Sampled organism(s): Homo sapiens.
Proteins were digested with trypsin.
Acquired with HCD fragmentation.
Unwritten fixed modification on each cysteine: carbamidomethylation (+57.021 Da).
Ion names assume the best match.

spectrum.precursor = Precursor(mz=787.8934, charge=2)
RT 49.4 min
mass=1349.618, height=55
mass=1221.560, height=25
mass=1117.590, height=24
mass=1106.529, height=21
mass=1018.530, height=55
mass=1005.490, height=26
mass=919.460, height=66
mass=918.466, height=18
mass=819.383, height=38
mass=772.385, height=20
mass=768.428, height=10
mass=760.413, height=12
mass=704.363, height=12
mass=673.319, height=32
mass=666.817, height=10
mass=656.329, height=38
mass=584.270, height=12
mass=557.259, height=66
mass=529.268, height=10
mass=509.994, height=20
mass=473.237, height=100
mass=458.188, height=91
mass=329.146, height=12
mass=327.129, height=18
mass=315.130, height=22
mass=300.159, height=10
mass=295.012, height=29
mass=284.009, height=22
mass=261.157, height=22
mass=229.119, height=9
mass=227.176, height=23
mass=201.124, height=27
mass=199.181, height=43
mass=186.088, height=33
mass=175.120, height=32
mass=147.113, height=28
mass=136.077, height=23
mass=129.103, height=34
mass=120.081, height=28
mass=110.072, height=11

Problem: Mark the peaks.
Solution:
120.081: Imm-F
129.103: y1-H2O
147.113: y1
186.088: internal GQ
201.124: internal EV-CO
229.119: internal EV
261.157: y2
300.159: internal VAE
315.130: internal GQE
327.129: internal PDN
329.146: b3
458.188: b4
473.237: y4
557.259: b5
584.270: y5-H2O
656.329: b6
673.319: y6
772.385: y7
919.460: y8
1018.530: y9
1117.590: y10

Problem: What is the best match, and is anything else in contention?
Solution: [+42.0106]-TGQEVVFVAEPDNK, 99%